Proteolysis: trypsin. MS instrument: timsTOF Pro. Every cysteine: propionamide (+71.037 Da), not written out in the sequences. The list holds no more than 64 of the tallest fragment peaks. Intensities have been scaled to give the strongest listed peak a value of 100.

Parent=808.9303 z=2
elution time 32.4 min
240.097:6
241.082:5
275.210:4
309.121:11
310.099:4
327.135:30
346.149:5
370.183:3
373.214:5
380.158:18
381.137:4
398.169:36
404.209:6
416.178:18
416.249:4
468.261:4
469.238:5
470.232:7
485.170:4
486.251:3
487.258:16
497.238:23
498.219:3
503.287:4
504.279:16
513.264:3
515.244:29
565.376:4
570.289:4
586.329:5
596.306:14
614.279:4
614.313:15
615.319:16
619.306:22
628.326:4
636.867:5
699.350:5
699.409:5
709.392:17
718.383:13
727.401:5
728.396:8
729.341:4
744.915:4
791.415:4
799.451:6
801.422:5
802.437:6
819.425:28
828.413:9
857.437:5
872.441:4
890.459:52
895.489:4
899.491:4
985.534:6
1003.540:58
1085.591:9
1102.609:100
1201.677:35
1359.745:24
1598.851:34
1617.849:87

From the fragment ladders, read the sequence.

Neutral precursor mass: 1615.846 Da, from m/z 808.9303 at charge 2+.

y series, C-terminal residue first, counted from water plus a proton (19.018):
y2 275.210: +256.192 = possibly K + K
y4 504.279: +229.069 = possibly D + N (order not shown)
y5 619.306: +115.027 = D
y6 718.383: +99.077 = V
y7 819.425: +101.042 = T
y8 890.459: +71.034 = A
y9 1003.540: +113.081 = L/I
y10 1102.609: +99.069 = V
y11 1201.677: +99.068 = V
y13 1359.745: +158.068 = possibly A + S, or G + T (order not shown)
From the final y ion to the whole peptide (MH+): 257.11 = possibly A + W, or E + Q (order not shown)

Here is the b series, read from the N-terminus and starting from a proton (1.007):
b? 416.178: +415.171 = an open gap
b? 515.244: +99.066 = V
b? 614.313: +99.069 = V
b? 727.401: +113.088 = L/I
b? 899.491: +172.090 = possibly A + T (order not shown)

That gives [257.11][158.068]VVLATVD[229.069][256.192]; these steps do not settle the rest. Any L could be I.

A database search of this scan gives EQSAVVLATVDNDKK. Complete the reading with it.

- EQ: calculated 257.101, observed 257.11
- SA: calculated 158.069, observed 158.068
- ND: calculated 229.070, observed 229.069
- KK: calculated 256.190, observed 256.192
The peptide's calculated mass is 1615.842 Da.

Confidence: confident
Marked peaks: 275.210 y2 | 504.279 y4 | 619.306 y5 | 718.383 y6 | 819.425 y7 | 890.459 y8 | 1003.540 y9 | 1102.609 y10 | 1201.677 y11 | 636.867 y12²⁺ | 1359.745 y13 | 416.178 b4 | 515.244 b5 | 614.313 b6 | 727.401 b7 | 899.491 b9 | 373.214 y3-NH3 | 487.258 y4-NH3 | 801.422 y7-H2O | 872.441 y8-H2O | 985.534 y9-H2O | 1085.591 y10-NH3 | 240.097 b2-H2O | 241.082 b2-NH3 | 327.135 b3-H2O | 398.169 b4-H2O | 497.238 b5-H2O | 498.219 b5-NH3 | 596.306 b6-H2O | 709.392 b7-H2O | 699.409 a7